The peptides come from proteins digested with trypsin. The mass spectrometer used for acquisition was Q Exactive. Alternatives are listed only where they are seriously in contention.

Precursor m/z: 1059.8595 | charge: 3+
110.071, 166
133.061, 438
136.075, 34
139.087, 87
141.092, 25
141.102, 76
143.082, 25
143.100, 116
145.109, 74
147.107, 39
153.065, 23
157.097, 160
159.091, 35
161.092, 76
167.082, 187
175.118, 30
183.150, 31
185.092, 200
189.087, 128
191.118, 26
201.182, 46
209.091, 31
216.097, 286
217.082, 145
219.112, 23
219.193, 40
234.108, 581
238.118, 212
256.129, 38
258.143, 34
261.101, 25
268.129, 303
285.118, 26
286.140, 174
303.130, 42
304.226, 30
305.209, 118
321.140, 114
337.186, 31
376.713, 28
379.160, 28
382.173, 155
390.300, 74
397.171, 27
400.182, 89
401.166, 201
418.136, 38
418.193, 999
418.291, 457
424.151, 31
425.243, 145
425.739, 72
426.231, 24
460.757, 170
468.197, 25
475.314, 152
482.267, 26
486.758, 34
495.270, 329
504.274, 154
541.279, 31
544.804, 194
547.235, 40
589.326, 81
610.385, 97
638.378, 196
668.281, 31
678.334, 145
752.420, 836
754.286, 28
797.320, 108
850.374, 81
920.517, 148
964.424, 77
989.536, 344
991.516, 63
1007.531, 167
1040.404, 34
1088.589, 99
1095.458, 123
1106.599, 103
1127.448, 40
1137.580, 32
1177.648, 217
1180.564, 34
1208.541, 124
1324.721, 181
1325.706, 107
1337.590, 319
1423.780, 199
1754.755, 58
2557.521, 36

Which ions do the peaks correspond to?
133.061 → y1+
234.108 → y2+
321.140 → y3+
418.193 → y4+
547.235 → y5+
1754.755 → y16+
418.291 → b1+
475.314 → b2+
638.378 → b3+
752.420 → b4+
920.517 → b6+
1007.531 → b7+
1106.599 → b8+
1177.648 → b9+
1324.721 → b10+
1423.780 → b11+
216.097 → y2-H2O+
217.082 → y2-NH3+
303.130 → y3-H2O+
400.182 → y4-H2O+
401.166 → y4-NH3+
989.536 → b7-H2O+
1088.589 → b8-H2O+
390.300 → a1+
610.385 → a3+
157.097 → int PS-CO
161.092 → int ST-CO
167.082 → int PS-H2O
185.092 → int PS
189.087 → int ST
191.118 → int AF-CO
219.112 → int AF
238.118 → int PAS-H2O
256.129 → int PAS
258.143 → int ASV
268.129 → int PST-H2O
286.140 → int PST
418.136 → int GDNM
426.231 → int PASVA
468.197 → int SGWH
678.334 → int PISGWH
110.071 → imm. H
136.075 → imm. Y
159.091 → imm. W
305.209 → cleaved tag

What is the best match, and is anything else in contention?
(itraq8)-IGYNPASVAFVPISGWHGDNMLEPSTN
How sure: confident, 99%
Other candidates: n/a

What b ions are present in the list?
b1, b2, b3, b4, b6, b7, b8, b9, b10 and b11.

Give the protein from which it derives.
Elongation factor 1-alpha (EF-1a, F8QMS8), residues 168 to 194.

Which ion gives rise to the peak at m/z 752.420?
m/z 752.420: b4+, the first 4 residues (IGYN), charge 1+.